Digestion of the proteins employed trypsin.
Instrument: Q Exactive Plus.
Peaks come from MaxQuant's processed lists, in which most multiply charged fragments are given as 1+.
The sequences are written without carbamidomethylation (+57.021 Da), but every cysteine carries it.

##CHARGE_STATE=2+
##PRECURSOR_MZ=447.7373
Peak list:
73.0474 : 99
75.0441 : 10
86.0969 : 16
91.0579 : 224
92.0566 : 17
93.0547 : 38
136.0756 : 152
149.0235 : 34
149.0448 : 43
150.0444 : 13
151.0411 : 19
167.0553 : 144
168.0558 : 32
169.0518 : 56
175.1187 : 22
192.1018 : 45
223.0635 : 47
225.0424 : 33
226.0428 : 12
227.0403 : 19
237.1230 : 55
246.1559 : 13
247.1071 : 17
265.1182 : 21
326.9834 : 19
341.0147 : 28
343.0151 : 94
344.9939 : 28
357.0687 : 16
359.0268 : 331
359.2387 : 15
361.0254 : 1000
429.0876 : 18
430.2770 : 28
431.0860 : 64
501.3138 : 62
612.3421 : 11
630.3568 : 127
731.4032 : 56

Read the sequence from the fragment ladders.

For precursor m/z 447.7373 and charge 2+: neutral mass 893.460 Da.

y ions read from the C-terminal end; the starting point is water plus a proton (19.018):
y1 175.1187: +156.1009 = R
y2 246.1559: +71.0372 = A
y3 359.2387: +113.0828 = L/I
y4 430.2770: +71.0383 = A
y5 501.3138: +71.0368 = A
y6 630.3568: +129.0430 = E
y7 731.4032: +101.0464 = T
MH+ exceeds the last y ion by 163.06, corresponding to Y

The peptide assignment is YTEAAIAR, for which the calculated mass is 893.461 Da. Telling L from I takes more than these masses.

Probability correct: 0.99
Peak annotations: 175.1187 [y1], 246.1559 [y2], 359.2387 [y3], 430.2770 [y4], 501.3138 [y5], 630.3568 [y6], 731.4032 [y7], 265.1182 [b2], 612.3421 [y6-H2O], 247.1071 [b2-H2O], 237.1230 [a2], 86.0969 [immonium L/I], 136.0756 [immonium Y]